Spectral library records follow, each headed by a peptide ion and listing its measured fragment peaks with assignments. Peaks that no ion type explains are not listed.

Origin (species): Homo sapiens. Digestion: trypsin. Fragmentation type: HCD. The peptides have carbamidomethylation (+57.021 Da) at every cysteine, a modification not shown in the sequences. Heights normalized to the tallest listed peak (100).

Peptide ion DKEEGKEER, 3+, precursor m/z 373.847
	102.06 ... 17 <E immonium>
	112.09 ... 17 <R-NH3 immonium>
	158.09 ... 13 <y1-NH3>
	175.12 ... 74 <y1>
	186.12 ... 25 <int GK>
	226.12 ... 25 <b2-H2O>
	244.13 ... 12 <b2>
	304.16 ... 57 <y2>
	309.66 ... 51 <y5 2+>
	335.51 ... 27 <y8 3+>
	365.18 ... 32 <y6-H2O 2+>
	367.84 ... 14 <parent-H2O 3+>
	368.17 ... 40 <parent-NH3 3+>
	415.19 ... 21 <y3-H2O>
	429.70 ... 93 <y7-H2O 2+>
	433.20 ... 100 <y3>
	438.71 ... 35 <y7 2+>
	502.75 ... 15 <y8 2+>
	618.32 ... 34 <y5>
P(correct): 99%

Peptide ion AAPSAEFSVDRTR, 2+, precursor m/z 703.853
	143.08 ... 7 <b2>
	157.10 ... 5 <int PS-CO>
	175.12 ... 11 <y1>
	185.09 ... 8 <int PS>
	238.12 ... 10 <int APS-H2O>
	256.13 ... 7 <int APS>
	276.17 ... 7 <y2>
	385.17 ... 13 <int PSAE>
	414.26 ... 4 <y3-H2O>
	415.24 ... 4 <y3-NH3>
	432.27 ... 23 <y3>
	440.73 ... 14 <y7 2+>
	530.26 ... 4 <y4-NH3>
	532.24 ... 5 <int PSAEF>
	540.77 ... 4 <y9 2+>
	584.29 ... 4 <y10 2+>
	623.81 ... 12 <y11-H2O 2+>
	624.30 ... 21 <y11-NH3 2+>
	632.82 ... 100 <y11 2+>
	668.33 ... 20 <y12 2+>
	694.85 ... 10 <parent-H2O 2+>
	716.37 ... 9 <y6-NH3>
	863.43 ... 12 <y7-NH3>
	880.46 ... 6 <y7>
	992.47 ... 8 <y8-NH3>
	1063.51 ... 10 <y9-NH3>
	1150.55 ... 13 <y10-NH3>
	1167.57 ... 5 <y10>
	1247.60 ... 5 <y11-NH3>
	1264.62 ... 4 <y11>
P(correct): 99%

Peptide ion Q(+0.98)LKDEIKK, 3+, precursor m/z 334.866
	129.10 ... 100 <y1-H2O>
	130.09 ... 18 <y1-NH3>
	147.11 ... 25 <y1>
	194.65 ... 38 <y3 2+>
	215.14 ... 11 <a2>
	242.19 ... 8 <int LK>
	244.13 ... 5 <int KD>
	245.08 ... 5 <int DE>
	250.17 ... 35 <y4-H2O 2+>
	257.20 ... 8 <y2-H2O>
	258.18 ... 11 <y2-NH3>
	275.21 ... 26 <y2>
	316.68 ... 8 <y5 2+>
	328.86 ... 95 <parent-H2O 3+>
	353.22 ... 5 <b3-H2O>
	355.16 ... 5 <int KDE-H2O>
	371.23 ... 7 <b3>
	372.22 ... 12 <y6-NH3 2+>
	373.17 ... 4 <int KDE>
	380.73 ... 12 <y6 2+>
	388.29 ... 11 <y3>
	428.74 ... 16 <b7 2+>
	468.24 ... 58 <b4-H2O>
	486.26 ... 5 <b4>
	499.32 ... 4 <y4-H2O>
	517.33 ... 4 <y4>
	597.29 ... 24 <b5-H2O>
	614.35 ... 5 <y5-H2O>
	632.36 ... 14 <y5>
P(correct): 99%